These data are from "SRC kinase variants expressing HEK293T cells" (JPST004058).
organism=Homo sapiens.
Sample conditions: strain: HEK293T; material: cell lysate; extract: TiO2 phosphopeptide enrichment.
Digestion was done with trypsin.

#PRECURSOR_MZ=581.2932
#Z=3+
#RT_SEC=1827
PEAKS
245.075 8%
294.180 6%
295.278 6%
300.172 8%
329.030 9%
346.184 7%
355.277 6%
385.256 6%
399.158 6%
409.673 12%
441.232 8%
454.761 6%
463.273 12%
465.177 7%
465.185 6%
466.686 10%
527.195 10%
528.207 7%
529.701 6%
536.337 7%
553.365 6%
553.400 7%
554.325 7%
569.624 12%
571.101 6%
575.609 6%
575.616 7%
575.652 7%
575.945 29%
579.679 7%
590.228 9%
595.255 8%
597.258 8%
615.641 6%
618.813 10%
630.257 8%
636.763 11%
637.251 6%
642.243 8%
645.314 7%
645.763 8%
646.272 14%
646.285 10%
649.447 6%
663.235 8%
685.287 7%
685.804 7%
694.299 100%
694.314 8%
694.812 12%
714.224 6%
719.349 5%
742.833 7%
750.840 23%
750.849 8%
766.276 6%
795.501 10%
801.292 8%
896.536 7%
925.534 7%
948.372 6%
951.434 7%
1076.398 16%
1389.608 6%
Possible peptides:
1) KIIPTLEEYQHY(+79.97)K - moderate
2) KIIPTLEEY(+79.97)QHYK - very low
The doubt is over which residue is modified.
Organism: Homo sapiens; Neutral mass: 1740.858 Da
Marked peaks under the best match: [(694.299, "y10^2"), (750.840, "y11^2"), (1076.398, "y7"), (409.673, "y5^2"), (636.763, "y9-H2O^2"), (795.501, "b7"), (527.195, "y3"), (801.292, "y5-NH3"), (595.255, "y8^2"), (441.232, "int PTLE"), (645.763, "y9^2"), (536.337, "b5-NH3"), (685.287, "y10-H2O^2"), (575.616, "precursor-NH3^3"), (355.277, "b3"), (465.185, "y6-H2O^2"), (553.365, "b5"), (637.251, "y9-NH3^2"), (529.701, "y7-H2O^2")]